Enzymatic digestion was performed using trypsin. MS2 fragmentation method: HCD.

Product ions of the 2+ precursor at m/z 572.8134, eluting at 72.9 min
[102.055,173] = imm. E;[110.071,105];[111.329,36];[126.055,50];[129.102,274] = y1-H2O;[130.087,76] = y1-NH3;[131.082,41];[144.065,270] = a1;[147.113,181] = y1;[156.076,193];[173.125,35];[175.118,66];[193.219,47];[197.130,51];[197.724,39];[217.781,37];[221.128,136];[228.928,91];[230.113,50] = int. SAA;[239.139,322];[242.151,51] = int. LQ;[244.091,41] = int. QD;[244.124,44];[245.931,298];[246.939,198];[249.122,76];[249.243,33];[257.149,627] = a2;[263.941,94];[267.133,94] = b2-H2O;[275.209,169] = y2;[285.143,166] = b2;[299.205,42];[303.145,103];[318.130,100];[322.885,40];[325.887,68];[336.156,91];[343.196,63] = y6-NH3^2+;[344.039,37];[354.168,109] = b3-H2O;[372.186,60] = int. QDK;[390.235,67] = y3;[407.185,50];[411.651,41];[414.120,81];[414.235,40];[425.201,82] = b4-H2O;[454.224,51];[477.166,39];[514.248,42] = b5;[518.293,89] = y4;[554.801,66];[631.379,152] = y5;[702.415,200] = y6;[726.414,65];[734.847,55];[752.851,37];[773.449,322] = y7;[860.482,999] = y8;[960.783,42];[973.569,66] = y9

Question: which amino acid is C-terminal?
Lysine (K)

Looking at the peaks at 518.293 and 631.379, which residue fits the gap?
Measured gap 113.086 versus residue mass 113.084: a match to leucine or isoleucine (L/I).

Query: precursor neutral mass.
The neutral mass is 1143.612 Da, from (m/z − 1.00728) × 2.

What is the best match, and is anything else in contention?
(ac)-ELSAALQDKK
Chance of being right: 99%

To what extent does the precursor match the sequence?
theoretical_mz=572.8141; error=-1.1 ppm.